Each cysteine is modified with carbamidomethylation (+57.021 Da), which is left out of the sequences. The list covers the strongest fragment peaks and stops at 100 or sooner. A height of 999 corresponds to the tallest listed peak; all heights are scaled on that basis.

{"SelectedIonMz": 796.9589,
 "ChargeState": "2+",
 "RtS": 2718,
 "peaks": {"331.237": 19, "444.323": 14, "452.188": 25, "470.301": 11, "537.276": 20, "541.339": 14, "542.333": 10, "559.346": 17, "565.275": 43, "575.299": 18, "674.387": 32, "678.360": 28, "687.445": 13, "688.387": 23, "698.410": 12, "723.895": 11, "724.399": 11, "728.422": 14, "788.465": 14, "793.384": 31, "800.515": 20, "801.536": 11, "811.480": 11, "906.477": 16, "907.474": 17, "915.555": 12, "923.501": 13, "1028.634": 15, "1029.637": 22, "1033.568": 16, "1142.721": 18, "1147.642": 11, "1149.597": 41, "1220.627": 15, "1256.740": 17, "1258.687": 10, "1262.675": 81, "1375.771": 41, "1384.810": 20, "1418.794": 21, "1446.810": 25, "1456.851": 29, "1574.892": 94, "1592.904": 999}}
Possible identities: {"HAQDIIDLKDLIAK": "99%"}
Formula: C71H121N19O22; Calculated monoisotopic mass: 1591.8934 Da; Backbone bonds with an ion: 13 of 13; From protein: Pyruvate kinase (pyk, A0A3M7L7T1); Location: 198-211; Organism: Chryseobacterium nematophagum
What each peak is:
331.24,y3
444.32,y4
559.35,y5
687.45,y6
800.52,y7
915.56,y8
1028.63,y9
1256.74,y11
1384.81,y12
728.42,y13++
452.19,b4
565.28,b5
678.36,b6
793.38,b7
906.48,b8
1149.60,b10
575.30,b10++
1262.68,b11
1375.77,b12
688.39,b12++
1446.81,b13
723.90,b13++
541.34,y5-H2O
537.28,a5
1592.90,precursor
470.30,internal IDLK
724.40,b13++ isotope
907.47,b8 isotope

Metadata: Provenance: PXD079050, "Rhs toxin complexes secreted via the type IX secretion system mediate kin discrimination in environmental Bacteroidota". Organism of origin: Chryseobacterium nematophagum. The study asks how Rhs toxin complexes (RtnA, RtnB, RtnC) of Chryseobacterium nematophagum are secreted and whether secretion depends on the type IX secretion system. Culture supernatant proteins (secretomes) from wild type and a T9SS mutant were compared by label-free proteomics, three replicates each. The digest was prepared with trypsin. Data acquired on timsTOF HT.